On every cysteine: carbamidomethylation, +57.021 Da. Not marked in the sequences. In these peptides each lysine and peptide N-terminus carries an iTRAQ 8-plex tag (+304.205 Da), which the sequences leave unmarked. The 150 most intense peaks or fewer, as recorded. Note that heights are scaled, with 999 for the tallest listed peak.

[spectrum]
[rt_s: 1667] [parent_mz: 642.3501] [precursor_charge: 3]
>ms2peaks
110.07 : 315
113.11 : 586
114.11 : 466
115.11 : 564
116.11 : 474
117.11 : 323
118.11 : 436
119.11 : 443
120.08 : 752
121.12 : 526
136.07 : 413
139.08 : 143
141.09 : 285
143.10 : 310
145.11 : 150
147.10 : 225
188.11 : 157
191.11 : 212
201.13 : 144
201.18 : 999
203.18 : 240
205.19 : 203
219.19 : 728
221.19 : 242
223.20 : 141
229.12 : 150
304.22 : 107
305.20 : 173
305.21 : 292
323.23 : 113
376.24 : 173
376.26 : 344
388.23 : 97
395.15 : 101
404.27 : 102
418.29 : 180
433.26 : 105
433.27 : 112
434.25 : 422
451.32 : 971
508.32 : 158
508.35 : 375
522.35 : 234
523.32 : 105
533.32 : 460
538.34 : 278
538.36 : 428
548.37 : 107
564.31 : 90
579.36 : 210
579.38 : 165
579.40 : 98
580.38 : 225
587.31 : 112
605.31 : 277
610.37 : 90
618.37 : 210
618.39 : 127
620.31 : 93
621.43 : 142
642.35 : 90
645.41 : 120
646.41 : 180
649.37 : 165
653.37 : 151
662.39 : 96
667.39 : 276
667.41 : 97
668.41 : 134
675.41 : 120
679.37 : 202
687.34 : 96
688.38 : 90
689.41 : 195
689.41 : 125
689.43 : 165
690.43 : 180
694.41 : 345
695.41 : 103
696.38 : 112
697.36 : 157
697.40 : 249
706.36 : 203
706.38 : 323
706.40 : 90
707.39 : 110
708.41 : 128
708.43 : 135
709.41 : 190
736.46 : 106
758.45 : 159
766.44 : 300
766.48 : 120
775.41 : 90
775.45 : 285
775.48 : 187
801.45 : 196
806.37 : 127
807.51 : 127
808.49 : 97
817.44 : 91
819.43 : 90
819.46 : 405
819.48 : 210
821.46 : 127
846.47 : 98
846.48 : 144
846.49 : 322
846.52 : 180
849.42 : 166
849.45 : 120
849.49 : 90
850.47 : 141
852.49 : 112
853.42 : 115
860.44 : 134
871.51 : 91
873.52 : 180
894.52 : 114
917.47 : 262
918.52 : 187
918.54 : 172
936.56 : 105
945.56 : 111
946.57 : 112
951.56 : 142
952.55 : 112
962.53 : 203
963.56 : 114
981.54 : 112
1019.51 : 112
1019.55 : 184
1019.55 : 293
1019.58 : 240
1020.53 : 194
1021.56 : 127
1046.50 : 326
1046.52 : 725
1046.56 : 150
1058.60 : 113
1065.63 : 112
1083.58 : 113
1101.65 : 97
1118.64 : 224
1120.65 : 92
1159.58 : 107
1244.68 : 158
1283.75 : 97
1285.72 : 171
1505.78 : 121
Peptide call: AFSSYGEIVESK [99%]
Chemical formula: C73[13C]14H137N19[15N]2O27
Theoretical neutral mass: 1924.0403 Da
Precursor mass error: -6.1 ppm
Share of listed intensity explained: 27%
Backbone bonds with an ion: 9 of 11
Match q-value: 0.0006
From protein: RRM domain-containing protein (Ahy_A07g035558, A0A445CE24)
Location: 27-38
Protein's organism: Arachis hypogaea
Observed mass: 1924.028 Da
Marked peaks:
451.32  y1
538.36  y2
667.39  y3
775.41  y11²⁺
376.26  b1
523.32  b2
860.44  b5
917.47  b6
1046.52  b7
1159.58  b8
649.37  y3-H2O
679.37  b4-H2O
642.35  parent³⁺
136.07  Imm-Y
305.21  whole tag
113.11  tag reporter
114.11  tag reporter
115.11  tag reporter
116.11  tag reporter
117.11  tag reporter
118.11  tag reporter
119.11  tag reporter
121.12  tag reporter

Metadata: This sample is of Arachis hypogaea origin. The sample: run type: fraction series; material: shell; extract: high-pH reversed-phase peptide fraction; itraq channels: mixed treatment conditions. Digested with trypsin. MS instrument: TripleTOF 5600.